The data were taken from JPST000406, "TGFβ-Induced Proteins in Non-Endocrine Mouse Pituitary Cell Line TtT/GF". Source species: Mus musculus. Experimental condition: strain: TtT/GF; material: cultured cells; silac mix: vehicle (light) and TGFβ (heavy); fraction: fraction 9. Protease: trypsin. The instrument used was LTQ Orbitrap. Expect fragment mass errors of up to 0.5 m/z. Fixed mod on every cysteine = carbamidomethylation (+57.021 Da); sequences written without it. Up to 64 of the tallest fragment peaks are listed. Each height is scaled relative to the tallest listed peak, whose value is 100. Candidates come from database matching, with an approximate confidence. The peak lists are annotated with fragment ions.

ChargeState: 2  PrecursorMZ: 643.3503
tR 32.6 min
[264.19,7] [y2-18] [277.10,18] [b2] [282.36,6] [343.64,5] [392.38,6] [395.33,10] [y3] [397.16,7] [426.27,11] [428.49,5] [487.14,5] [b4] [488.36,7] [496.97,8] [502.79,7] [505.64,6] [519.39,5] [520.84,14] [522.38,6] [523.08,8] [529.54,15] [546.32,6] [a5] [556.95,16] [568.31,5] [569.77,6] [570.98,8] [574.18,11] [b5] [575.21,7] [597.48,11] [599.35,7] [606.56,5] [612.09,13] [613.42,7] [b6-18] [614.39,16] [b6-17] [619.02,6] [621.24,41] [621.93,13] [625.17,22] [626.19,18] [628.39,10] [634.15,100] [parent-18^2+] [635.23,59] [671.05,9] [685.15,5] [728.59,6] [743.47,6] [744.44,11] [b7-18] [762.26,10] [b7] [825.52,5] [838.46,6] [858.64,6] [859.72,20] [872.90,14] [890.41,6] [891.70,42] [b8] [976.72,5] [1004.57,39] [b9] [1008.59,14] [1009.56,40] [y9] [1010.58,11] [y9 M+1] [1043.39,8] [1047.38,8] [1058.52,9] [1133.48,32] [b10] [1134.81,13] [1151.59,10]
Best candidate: NR[Label:13C(6)]PLSGMELEK[Label:13C(6)] (high, 99%)
Mods: a heavy SILAC label on R2 and a heavy SILAC label on K11
Elemental formula: C41[13C]12H92N16O18S
Share of listed intensity explained: 41%
Organism: Mus musculus
Order not shown by the fragments: N1-R2, P3-L4, G6-M7